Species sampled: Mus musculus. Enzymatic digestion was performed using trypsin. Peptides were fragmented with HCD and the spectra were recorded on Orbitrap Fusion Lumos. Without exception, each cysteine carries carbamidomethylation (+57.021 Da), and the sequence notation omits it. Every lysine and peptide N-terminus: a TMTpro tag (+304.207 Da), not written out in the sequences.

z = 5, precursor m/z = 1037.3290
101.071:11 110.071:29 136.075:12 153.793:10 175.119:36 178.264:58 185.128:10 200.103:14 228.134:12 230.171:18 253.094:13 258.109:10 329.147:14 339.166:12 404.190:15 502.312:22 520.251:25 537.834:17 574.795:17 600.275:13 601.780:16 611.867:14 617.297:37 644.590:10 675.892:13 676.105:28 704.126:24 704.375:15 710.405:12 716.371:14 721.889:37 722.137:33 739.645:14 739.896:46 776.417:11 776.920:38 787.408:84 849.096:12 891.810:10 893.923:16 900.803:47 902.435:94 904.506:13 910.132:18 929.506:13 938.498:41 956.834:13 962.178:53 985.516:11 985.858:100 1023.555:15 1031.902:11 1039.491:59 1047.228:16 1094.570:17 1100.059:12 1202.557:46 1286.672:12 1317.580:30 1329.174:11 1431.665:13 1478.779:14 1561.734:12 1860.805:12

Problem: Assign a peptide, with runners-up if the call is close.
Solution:
- KHEAFESDLAAHQDRVEQIAAIAQELNELDYHDAVNVNDR, confident

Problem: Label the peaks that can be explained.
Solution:
y1: 175.12
y3: 404.19
y5: 617.30
y6: 716.37
y7: 787.41
y8: 902.44
y9: 1039.49
y9 2+: 520.25
y10: 1202.56
y10 2+: 601.78
y11: 1317.58
y15 2+: 893.92
b3 2+: 502.31
b4 2+: 537.83
b6 2+: 675.89
b8 2+: 776.92
b11 2+: 904.51
b14 2+: 1094.57
b17 2+: 1286.67
b18 3+: 900.80
b19 3+: 938.50
b20 3+: 962.18
b21 3+: 985.86
b22 3+: 1023.56
b23 3+: 1047.23
y5-NH3: 600.28
b7-H2O 2+: 710.41
internal LA: 185.13
internal AQ: 200.10
internal LN: 228.13
internal HD: 253.09
internal EQ: 258.11
internal AQE: 329.15
immonium Q: 101.07
immonium H: 110.07
immonium Y: 136.08

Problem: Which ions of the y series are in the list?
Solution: y1, y3, y5, y6, y7, y8, y9, y10, y11 and y15.

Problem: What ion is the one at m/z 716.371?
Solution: m/z 716.371 is identified as y6, representing the last 6 residues (VNVNDR), charge 1+.

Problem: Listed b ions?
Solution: b3, b4, b6, b8, b11, b14, b17, b18, b19, b20, b21, b22 and b23.

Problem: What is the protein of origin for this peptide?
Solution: Alpha-actinin-2 (Actn2, Q9JI91), residues 443 to 482.